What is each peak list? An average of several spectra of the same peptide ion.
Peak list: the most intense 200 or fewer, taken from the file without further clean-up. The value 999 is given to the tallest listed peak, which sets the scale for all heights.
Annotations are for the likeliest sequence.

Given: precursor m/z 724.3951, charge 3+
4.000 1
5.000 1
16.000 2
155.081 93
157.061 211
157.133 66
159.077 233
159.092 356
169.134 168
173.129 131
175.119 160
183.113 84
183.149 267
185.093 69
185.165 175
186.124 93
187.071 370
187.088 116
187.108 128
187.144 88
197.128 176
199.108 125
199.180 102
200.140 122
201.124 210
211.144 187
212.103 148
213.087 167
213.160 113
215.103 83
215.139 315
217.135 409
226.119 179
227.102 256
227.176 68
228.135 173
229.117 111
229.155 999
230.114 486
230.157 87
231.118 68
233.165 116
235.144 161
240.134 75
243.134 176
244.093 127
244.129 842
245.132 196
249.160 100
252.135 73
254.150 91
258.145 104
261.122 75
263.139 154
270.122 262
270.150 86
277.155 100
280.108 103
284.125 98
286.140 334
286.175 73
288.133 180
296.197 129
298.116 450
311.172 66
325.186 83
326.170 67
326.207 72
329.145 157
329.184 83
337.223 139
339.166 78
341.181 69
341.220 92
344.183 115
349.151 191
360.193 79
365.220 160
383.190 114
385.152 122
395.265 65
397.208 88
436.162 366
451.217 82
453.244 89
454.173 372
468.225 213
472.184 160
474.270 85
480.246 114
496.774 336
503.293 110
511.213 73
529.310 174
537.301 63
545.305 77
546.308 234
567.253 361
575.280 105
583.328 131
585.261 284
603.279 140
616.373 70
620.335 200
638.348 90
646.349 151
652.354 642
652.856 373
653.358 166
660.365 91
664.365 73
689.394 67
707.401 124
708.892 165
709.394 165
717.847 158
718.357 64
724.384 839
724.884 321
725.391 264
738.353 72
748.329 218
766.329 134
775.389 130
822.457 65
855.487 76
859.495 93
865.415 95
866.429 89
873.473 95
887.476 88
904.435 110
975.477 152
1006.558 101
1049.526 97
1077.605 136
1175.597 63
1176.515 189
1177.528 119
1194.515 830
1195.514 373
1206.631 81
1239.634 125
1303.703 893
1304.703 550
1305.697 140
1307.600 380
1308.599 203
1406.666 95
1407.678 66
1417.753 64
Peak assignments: a2 = 159.077; b2 = 187.071; a3 = 258.145; b3 = 286.140; y12++ = 652.354; y12++ 13C = 652.856; y12++ 13C2 = 653.358; y6 = 689.394; y13++ = 708.892; y13++ 13C = 709.394; y15++ = 822.457; y8 = 859.495; y9 = 1006.558; y10 = 1077.605; y12 = 1303.703; y12 13C = 1304.703; y12 13C2 = 1305.697
Top hit: GEVLENLIPEAFAVVREASK 0.90
Mods: none
Explained intensity: 17%
Bond coverage: 9 of 19
Source protein: Protein translocase subunit SecA (secA, P10408)
Organism: Escherichia coli
Order not fixed by the main ion series: G1-E2, L4-E5, N6-L7, P9-E10, A13-V14, V15-K20

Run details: The sample was prepared from Escherichia coli. Ions fragmented via HCD.